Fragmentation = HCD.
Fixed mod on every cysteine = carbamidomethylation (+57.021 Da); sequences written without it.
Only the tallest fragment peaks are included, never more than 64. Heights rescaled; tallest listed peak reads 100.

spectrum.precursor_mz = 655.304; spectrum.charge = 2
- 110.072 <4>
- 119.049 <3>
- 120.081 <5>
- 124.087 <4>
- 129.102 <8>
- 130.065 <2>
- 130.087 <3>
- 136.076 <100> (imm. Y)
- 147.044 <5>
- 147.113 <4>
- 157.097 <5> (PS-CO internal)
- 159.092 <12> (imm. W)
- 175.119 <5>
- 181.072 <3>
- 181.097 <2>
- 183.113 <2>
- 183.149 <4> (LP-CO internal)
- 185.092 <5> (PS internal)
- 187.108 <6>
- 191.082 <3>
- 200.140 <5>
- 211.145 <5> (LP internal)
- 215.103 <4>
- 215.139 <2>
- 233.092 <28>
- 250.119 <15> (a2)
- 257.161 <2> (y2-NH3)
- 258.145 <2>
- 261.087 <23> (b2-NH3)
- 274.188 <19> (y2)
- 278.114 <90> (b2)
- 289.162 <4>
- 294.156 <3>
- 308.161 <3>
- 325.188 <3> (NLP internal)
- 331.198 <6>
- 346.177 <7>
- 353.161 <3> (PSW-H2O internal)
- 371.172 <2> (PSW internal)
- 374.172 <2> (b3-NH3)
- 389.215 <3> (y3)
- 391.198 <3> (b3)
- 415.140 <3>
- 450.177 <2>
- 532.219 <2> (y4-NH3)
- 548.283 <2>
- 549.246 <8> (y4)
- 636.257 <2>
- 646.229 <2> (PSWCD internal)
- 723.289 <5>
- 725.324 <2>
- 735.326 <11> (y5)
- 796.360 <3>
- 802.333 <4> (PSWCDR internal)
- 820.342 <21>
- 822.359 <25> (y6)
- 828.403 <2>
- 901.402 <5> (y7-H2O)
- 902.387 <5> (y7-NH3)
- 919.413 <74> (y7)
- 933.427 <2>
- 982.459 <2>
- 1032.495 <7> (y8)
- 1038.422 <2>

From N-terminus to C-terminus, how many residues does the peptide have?
The peptide has 10 residues.

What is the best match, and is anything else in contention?
- YNLPSWCDRV	secure

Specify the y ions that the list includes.
y2, y3, y4, y5, y6, y7 and y8.

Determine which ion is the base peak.
The ion imm. Y accounts for m/z 136.076: the immonium ion of tyrosine.

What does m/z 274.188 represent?
At m/z 274.188 the ion is y2, which denotes the last 2 residues (RV), charge 1+.